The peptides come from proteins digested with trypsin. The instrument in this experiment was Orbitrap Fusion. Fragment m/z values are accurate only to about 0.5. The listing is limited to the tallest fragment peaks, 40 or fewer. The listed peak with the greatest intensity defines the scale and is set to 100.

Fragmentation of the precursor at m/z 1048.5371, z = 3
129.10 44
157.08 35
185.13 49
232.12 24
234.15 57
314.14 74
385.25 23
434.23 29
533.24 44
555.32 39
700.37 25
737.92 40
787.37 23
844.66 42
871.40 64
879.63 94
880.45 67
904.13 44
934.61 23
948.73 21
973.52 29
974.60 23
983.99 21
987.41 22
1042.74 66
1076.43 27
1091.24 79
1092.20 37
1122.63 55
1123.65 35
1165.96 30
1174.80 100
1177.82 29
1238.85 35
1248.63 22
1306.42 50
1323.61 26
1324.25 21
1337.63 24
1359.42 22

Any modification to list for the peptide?
No.

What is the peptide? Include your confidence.
AIELAGLKPTDIDHVNAHATGTNVGDVAESK
Match probability: 99%

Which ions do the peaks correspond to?
129.10 y1-H2O+, 157.08 a2+, 185.13 b2+, 234.15 y2+, 314.14 b3+, 434.23 y4+, 533.24 y5+, 555.32 b6+, 737.92 b14++, 787.37 y8-NH3+ or b15++, 844.66 b16++, 904.13 y18++, 948.73 b18++, 983.99 b19++, 987.41 y29+++, 1042.74 prec-H2O+++, 1076.43 y11+, 1174.80 y23++, 1238.85 y24++, 1248.63 y13+, 1306.42 b26++, 1323.61 y26++, 1337.63 b13+, 1359.42 y27++

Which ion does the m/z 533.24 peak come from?
The peak at m/z 533.24 is the ion y5+, which here means the last 5 residues (VAESK), charge 1+.

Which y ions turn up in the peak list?
y2, y4, y5, y11, y13, y18, y23, y24, y26, y27 and y29.